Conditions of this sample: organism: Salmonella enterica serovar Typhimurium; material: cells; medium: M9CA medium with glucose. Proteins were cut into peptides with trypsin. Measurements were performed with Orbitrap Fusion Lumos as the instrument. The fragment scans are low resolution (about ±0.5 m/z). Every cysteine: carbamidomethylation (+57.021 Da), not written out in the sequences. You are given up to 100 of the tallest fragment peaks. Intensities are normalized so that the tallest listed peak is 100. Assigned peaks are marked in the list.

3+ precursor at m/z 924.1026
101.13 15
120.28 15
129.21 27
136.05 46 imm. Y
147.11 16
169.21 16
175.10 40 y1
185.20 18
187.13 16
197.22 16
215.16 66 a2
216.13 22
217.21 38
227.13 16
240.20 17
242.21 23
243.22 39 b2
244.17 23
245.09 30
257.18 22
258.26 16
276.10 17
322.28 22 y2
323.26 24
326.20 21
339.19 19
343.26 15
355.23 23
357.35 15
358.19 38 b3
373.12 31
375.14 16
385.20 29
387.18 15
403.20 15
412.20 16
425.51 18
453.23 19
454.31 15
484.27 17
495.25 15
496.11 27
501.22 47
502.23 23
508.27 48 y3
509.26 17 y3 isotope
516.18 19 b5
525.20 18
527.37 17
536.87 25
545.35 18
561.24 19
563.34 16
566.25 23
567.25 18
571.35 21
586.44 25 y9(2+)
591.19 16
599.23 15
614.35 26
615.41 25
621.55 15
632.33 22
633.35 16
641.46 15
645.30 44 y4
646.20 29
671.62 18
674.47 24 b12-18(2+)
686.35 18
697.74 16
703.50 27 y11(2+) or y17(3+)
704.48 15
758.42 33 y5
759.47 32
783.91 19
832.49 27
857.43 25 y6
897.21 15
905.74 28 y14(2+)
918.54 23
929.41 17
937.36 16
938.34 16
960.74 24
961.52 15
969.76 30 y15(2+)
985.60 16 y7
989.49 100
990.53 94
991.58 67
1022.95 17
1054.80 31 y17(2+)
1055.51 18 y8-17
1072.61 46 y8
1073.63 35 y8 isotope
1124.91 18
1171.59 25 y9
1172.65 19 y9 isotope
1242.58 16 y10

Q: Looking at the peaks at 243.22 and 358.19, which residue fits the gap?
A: Here the gap is 114.97, a match for aspartate (D) with its residue mass of 115.03.

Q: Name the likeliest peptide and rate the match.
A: LEDTGM(ox)GLQM(ox)QEYAVSQVLHWFR
Reliability: near certain, 99%
Other contenders: none in contention